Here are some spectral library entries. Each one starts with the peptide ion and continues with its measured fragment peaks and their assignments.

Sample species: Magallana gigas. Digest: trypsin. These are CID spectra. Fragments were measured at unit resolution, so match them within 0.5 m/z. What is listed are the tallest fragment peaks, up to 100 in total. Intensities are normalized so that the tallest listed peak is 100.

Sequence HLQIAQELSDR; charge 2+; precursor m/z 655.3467
1172.7	5 y10
1060.5	15 y9 M+1
1059.5	33 y9
1021.5	12 b9 M+1
1020.5	17 b9
1019.5	7
1005.4	11
999.4	9
998.5	31
997.4	66
979.4	5
978.5	5
977.5	6
932.5	5 y8 M+1
931.4	17 y8
908.6	5
901.5	10
900.4	22
820.4	7
819.4	8 y7 M+1
818.3	19 y7
795.4	7
786.6	6
780.5	6
768.6	6
761.6	5
748.5	7
747.4	6 y6
736.5	5
735.5	7
734.4	17
731.2	5
720.5	5
719.6	8
666.3	5
647.5	8
646.8	25
646.0	91 prec-H2O++
644.6	6
643.6	16
642.9	13
640.5	6
639.4	10
638.4	20
637.5	36
636.6	24
634.4	10
633.3	11
631.9	7
630.7	5
629.1	5
627.5	8
624.7	6
623.4	7
622.4	7
621.5	11
620.2	21
619.2	10 y5
616.2	5
614.3	6
611.1	19
609.6	6
605.6	6
604.4	8
598.5	15
597.6	8
594.9	6
575.3	15
568.8	9
563.4	7 b5
558.3	6
556.4	20
555.7	24
542.4	9
540.5	10
533.9	7
523.4	6
517.4	6
509.4	9
508.3	9
503.3	25
500.3	12
499.4	100
492.3	7 b4
491.5	5
490.4	9 y4
452.3	10
450.9	7
438.3	7
437.3	22
410.3	6
409.3	14
361.3	10 b3-H2O
339.3	6
332.3	6
324.3	8
312.3	21
288.2	5
251.2	14 b2
218.2	5
Est. probability: 99%